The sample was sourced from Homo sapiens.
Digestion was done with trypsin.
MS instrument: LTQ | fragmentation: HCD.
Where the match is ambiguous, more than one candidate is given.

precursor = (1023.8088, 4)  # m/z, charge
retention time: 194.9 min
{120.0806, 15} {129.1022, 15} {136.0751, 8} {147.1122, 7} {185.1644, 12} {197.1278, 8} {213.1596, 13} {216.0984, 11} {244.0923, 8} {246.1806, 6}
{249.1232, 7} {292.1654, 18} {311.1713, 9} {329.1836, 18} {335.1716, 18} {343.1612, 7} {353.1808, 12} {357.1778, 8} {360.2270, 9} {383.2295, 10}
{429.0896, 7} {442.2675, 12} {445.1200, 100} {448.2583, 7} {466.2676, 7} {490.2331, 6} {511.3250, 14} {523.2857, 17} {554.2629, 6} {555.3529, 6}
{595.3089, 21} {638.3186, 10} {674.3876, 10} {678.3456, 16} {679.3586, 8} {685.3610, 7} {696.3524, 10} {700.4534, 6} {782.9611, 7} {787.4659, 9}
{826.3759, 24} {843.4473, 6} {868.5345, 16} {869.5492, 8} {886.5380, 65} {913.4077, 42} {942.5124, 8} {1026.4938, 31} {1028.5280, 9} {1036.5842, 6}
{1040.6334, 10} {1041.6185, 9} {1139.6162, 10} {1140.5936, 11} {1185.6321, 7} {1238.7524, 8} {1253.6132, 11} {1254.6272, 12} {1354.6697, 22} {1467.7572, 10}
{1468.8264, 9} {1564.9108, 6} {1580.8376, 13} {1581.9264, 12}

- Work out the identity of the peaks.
  147.1122  y1
246.1806  y2
360.2270  y3
523.2857  y4
638.3186  y5
826.3759  y7
913.4077  y8
1026.4938  y9
1253.6132  y11
1354.6697  y12
1467.7572  y13
1580.8376  y14
213.1596  b2
700.4534  b6
787.4659  b7
886.5380  b8
1040.6334  b10
1238.7524  b12
1581.9264  b15
129.1022  y1-H2O
868.5345  b8-H2O
1564.9108  b15-NH3
1140.5936  b22-H2O^2
1468.8264  b28-NH3^2
185.1644  a2
197.1278  internal PV
216.0984  internal NT
244.0923  internal GAD
249.1232  internal TF
292.1654  internal YK
311.1713  internal INT-H2O
329.1836  internal INT
343.1612  internal DIN
353.1808  internal PGPT
357.1778  internal GADI
383.2295  internal PVSV
442.2675  internal INTI
466.2676  internal PGPTL
595.3089  internal PGPTLE
120.0806  F immonium
136.0751  Y immonium
869.5492  b8-H2O M+1
1254.6272  y11 M+1

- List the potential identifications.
  * IVYKPVSVPGPTLETFVGADINTILITNLLSGMDYNVK 99%

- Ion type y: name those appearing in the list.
  y1, y2, y3, y4, y5, y7, y8, y9, y11, y12, y13 and y14.

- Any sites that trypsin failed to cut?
  None.